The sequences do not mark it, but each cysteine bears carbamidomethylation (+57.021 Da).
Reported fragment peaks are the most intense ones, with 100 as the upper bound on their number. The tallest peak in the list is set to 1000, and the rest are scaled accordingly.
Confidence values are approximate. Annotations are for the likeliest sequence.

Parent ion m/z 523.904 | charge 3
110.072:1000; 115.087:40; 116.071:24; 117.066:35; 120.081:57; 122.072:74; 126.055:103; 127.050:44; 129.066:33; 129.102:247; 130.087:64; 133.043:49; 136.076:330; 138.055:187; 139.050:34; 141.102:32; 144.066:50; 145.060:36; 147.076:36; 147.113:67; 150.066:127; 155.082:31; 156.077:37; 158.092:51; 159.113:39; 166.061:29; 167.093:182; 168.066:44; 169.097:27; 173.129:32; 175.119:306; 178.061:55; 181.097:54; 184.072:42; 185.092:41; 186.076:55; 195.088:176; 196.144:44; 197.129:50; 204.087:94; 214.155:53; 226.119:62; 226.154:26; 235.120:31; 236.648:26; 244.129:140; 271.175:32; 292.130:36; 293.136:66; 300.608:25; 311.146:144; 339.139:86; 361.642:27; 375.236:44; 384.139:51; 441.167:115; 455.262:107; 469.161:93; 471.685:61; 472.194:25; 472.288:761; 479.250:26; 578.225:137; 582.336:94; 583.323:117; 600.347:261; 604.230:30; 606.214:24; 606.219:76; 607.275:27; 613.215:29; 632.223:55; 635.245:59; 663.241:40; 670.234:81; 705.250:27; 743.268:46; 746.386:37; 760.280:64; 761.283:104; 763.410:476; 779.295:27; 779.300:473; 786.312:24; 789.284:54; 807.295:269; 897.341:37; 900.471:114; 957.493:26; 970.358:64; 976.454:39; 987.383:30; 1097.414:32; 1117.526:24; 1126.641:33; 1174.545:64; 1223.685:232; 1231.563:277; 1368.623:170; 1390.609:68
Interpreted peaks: 110.072 immonium H, 117.066 a2+, 127.050 b2-H2O+, 133.043 immonium C(cam), 136.076 immonium Y, 145.060 b2+, 158.092 y1-NH3+, 167.093 internal GH-CO, 175.119 y1+, 184.072 b3-H2O+, 185.092 internal PS, 195.088 internal GH, 226.119 internal QP, 236.648 y4++, 271.175 y2-NH3+, 292.130 internal YQ, 311.146 a4+, 339.139 b4+, 375.236 y3+, 455.262 y4-NH3+, 472.288 y4+, 479.250 y8++, 582.336 y5-H2O+, 583.323 y5-NH3+, 600.347 y5+, 607.275 y11-H2O++, 613.215 b7+, 670.234 b8+, 746.386 y6-NH3+, 763.410 y6+, 779.300 a9+, 789.284 b9-H2O+, 807.295 b9+, 900.471 y7+, 957.493 y8+, 970.358 b10+, 1117.526 y9+, 1174.545 y10+, 1231.563 y11+, 1368.623 y12+
Candidates, best first: {"GSGHGGCGHYQPSIR": "confident, 99%"}
Modified residues: only the fixed ones
Formula: C64H96N24O21S
Matched intensity: 63%
Bonds covered: 12 of 14
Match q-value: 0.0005
Order not shown by the fragments: G1-S2, S13-I14

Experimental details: Species listed for the study: Spodoptera frugiperda and Trichoplusia ni. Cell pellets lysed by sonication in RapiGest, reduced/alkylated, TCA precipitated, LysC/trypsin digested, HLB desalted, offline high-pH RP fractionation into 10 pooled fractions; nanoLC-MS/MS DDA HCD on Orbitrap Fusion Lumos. Recorded for this sample: strain: Sf21; material: cells; extract: tryptic peptides, high pH reversed-phase prefractionated; method: MaxQuant Andromeda peak list, HCD FTMS. Digest: trypsin. The software merged each recognised isotope cluster into one peak at charge 1.